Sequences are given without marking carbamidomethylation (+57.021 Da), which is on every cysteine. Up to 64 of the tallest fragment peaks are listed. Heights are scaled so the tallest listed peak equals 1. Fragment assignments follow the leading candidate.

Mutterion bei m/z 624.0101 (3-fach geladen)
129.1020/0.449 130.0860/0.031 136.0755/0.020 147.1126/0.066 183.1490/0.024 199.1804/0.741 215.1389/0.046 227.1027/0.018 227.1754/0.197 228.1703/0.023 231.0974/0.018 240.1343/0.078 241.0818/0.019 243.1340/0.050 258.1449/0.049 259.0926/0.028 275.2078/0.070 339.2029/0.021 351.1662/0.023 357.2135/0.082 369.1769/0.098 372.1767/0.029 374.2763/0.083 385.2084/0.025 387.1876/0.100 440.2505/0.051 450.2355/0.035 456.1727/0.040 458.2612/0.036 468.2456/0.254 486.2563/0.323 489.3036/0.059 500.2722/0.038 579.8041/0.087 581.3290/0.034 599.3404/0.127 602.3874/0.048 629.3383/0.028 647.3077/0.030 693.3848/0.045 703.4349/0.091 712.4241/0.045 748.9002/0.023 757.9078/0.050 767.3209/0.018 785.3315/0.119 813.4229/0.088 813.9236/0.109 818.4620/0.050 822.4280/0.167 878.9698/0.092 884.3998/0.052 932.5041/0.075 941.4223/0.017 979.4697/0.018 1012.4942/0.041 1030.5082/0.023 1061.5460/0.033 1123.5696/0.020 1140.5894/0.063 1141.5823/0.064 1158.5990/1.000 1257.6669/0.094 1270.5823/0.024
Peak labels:
y1+: 147.1126
y2+: 275.2078
y3+: 374.2763
y4+: 489.3036
y5+: 602.3874
y6+: 703.4349
y7+: 818.4620
y8+: 932.5041
y9+: 1061.5460
y10+: 1158.5990
y10++: 579.8041
y11+: 1257.6669
y11++: 629.3383
y12++: 693.3848
y13++: 757.9078
y14++: 822.4280
y15++: 878.9698
b2+: 227.1754
b6+: 712.4241
y1-H2O+: 129.1020
y1-NH3+: 130.0860
y10-H2O+: 1140.5894
y10-NH3+: 1141.5823
y13-H2O++: 748.9002
y14-H2O++: 813.4229
a2+: 199.1804
TL internal: 215.1389
PE internal: 227.1027
KV internal: 228.1703
EE-CO internal: 231.0974
EK-H2O internal: 240.1343
EE-H2O internal: 241.0818
IE internal: 243.1340
EK internal: 258.1449
EE internal: 259.0926
EKV-H2O internal: 339.2029
EKV internal: 357.2135
EEK-H2O internal: 369.1769
IEE internal: 372.1767
EEK internal: 387.1876
PEND internal: 456.1727
EEKV internal: 486.2563
IEEK internal: 500.2722
y14-H2O++ isotope: 813.9236
Best candidate: IIEEKVPENDTLDVKK
ID confidence: 99%
Modified residues: none | Theoretical neutral mass: 1869.0095 Da | Backbone bonds with an ion: 15 of 15 | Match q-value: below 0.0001

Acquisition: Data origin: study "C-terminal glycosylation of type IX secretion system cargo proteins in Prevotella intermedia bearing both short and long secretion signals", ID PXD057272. The material is from Prevotella intermedia ATCC 25611 = DSM 20706. The sample: strain: ATCC 25611; medium: brain-heart infusion and tryptic soy broth with hemin, vitamin K and cysteine; time: 24 h growth. Digested with trypsin. MS instrument: Orbitrap Fusion Lumos.